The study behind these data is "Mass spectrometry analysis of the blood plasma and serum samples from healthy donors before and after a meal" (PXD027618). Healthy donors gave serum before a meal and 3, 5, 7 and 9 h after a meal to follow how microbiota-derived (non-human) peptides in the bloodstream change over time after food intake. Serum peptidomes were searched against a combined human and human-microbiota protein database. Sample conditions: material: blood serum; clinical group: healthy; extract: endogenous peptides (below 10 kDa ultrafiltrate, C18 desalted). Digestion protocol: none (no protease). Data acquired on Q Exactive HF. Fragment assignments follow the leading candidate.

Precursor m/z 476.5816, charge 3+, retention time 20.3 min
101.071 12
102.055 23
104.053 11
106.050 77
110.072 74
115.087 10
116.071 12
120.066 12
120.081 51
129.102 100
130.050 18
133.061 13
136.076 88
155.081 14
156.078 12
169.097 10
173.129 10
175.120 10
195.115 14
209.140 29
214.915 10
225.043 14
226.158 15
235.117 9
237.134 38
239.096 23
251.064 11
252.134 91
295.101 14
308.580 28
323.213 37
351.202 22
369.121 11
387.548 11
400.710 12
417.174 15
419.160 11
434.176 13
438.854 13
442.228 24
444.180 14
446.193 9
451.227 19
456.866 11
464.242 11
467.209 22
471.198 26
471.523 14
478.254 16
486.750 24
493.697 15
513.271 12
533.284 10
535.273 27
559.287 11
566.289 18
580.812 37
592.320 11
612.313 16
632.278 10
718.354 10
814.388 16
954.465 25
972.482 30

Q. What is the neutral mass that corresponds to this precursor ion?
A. From (m/z − 1.00728) × 3 we get 1426.723 Da.

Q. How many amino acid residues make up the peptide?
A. Length: 14 residues.

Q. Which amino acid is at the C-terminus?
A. S, serine.

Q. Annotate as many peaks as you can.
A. 252.134 is PPG internal, 106.050 is y(1), 110.072 is immonium H, 237.134 is b(2), 972.482 is b(9), 209.140 is a(2), 535.273 is b(10)++, 954.465 is b(9)-H2O, 442.228 is b(8)-H2O++, 486.750 is b(9)++, 102.055 is immonium E, 351.202 is PPGV internal, 451.227 is b(8)++, 566.289 is b(5), 612.313 is b(12)++, 400.710 is b(7)++

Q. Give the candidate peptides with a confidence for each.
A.
1) HVEVTPHTAPPGVS (0.99)

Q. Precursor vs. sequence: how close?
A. The mass error is +1.7 ppm, as the calculated m/z is 476.5808.

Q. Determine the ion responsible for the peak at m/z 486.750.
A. The signal at m/z 486.750 is annotated b(9)++: the first 9 residues (HVEVTPHTA), charge 2+.